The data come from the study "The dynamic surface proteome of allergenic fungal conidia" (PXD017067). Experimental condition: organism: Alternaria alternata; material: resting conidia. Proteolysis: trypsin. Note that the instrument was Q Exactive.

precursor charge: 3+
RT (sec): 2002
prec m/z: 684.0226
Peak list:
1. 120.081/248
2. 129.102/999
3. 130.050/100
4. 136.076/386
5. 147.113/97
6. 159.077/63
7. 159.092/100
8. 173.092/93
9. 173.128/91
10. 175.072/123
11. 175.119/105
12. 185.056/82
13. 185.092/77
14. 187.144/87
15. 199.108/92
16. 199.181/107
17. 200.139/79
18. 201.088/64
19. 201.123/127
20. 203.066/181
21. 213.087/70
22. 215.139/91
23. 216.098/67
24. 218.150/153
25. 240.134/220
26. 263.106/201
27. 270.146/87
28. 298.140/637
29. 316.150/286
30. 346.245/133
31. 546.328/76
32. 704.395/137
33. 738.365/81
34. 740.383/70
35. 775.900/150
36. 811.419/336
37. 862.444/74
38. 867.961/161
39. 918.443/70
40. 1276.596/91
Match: DSLLAAVRDNYQSAAEKAK (prob. 0.99)
Modified residues: none | Chemical formula: C87H144N26O31 | Theoretical neutral mass: 2049.0491 Da | Cleavages seen: 10 of 18 | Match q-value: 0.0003 | Precursor neutral mass: 2049.046 Da | Stretches of unproven order: D1-S2, V7-Q12, S13-A14, A15-E16
Ion assignments: y1-H2O = 129.102; imm Y = 136.076; y1 = 147.113; internal SA = 159.077; internal AE-CO = 173.092; a2 = 175.072; b2-H2O = 185.056; y2-H2O = 200.139; internal AE = 201.088; y2-NH3 = 201.123; b2 = 203.066; internal QS = 216.098; y2 = 218.150; b3-H2O = 298.140; b3 = 316.150; y3 = 346.245; y5 = 546.328; y7 = 704.395; y13++ = 740.383; y14++ = 775.900; y15++ = 811.419; y16++ = 867.961